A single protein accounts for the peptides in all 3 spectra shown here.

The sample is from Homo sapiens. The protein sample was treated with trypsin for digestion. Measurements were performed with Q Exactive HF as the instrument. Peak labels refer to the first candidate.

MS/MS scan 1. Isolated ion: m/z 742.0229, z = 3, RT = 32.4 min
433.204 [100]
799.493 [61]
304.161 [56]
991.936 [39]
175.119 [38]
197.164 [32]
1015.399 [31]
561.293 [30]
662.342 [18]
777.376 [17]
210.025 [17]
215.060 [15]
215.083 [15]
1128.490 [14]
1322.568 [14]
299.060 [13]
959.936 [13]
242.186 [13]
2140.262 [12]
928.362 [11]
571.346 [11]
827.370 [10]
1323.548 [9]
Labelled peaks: 175.119: y1 +R, 304.161: y2 +E, 433.204: y3 +E, 561.293: y4 +K, 662.342: y5 +T, 777.376: y6 +D, 928.362: y7 +C[+47.9847], 1015.399: y8 +S, 1128.490: y9 +L, 1322.568: y11 +GH, 827.370: y14^2 +ALM[+15.9949], 991.936: y17^2 +TEV, 242.186: b2 +KI, 571.346: b5 +TEV
Peptide call: KITEVALM[+15.9949]GHLSC[+47.9847]DTKEER, 90%

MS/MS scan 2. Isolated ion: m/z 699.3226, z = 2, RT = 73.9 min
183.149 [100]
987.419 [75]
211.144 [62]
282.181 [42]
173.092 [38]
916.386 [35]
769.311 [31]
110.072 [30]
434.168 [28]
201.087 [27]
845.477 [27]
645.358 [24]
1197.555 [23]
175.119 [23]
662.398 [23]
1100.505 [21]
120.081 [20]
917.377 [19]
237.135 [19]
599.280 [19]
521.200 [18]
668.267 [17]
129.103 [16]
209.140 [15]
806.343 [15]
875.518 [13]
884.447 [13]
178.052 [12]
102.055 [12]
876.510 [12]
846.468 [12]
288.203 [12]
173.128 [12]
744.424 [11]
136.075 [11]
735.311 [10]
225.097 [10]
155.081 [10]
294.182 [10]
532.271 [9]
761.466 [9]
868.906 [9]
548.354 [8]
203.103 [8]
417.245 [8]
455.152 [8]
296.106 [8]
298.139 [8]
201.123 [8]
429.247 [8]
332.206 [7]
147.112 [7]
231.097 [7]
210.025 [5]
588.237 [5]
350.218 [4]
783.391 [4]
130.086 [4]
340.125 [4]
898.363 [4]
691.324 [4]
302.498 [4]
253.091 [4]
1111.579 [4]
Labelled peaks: 434.168: y3 +HDY, 521.200: y4 +S, 668.267: y5 +F, 769.311: y6 +T, 916.386: y7 +F, 987.419: y8 +A, 1100.505: y9 +L, 1197.555: y10 +P, 599.280: y10^2, 201.087: b2 +AE, 298.139: b3 +P, 173.092: a2, 282.181: int PLA, 340.125: int SHD, 429.247: int PLAF, 102.055: Imm-E, 110.072: Imm-H, 120.081: Imm-F, 136.075: Imm-Y
Peptide call: AEPLAFTFSHDY, 99%

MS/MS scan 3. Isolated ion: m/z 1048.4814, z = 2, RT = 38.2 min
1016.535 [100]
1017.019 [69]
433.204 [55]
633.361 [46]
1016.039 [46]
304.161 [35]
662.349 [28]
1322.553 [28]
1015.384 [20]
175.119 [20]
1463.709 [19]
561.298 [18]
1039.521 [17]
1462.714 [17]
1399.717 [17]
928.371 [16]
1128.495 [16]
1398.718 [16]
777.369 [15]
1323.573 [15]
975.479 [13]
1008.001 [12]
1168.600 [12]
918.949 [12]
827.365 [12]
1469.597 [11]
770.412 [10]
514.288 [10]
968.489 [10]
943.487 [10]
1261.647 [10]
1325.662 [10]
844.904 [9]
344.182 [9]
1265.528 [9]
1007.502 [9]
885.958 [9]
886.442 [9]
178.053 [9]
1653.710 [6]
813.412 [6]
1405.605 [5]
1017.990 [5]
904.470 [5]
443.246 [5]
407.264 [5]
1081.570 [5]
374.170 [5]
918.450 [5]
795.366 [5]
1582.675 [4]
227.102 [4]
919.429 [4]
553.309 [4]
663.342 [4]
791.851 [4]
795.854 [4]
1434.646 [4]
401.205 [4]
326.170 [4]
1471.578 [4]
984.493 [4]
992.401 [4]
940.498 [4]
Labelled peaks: 175.119: y1 +R, 304.161: y2 +E, 433.204: y3 +E, 561.298: y4 +K, 662.349: y5 +T, 777.369: y6 +D, 928.371: y7 +C[+47.9847], 1015.384: y8 +S, 1128.495: y9 +L, 1265.528: y10 +H, 1322.553: y11 +G, 1469.597: y12 +M[+15.9949], 1582.675: y13 +L, 791.851: y13^2, 1653.710: y14 +A, 827.365: y14^2, 344.182: b3 +ITE, 443.246: b4 +V, 514.288: b5 +A, 968.489: b9, 1081.570: b10 +L, 1168.600: b11 +S, 1434.646: b13 +C[+47.9847]D, 1405.605: y12-64, 795.366: y14-64^2, 326.170: b3-18, 813.412: b8-18, 401.205: int TEVA
Peptide call: ITEVALM[+15.9949]GHLSC[+47.9847]DTKEER, 90%

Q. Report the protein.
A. Apolipoprotein B-100 (APOB, P04114).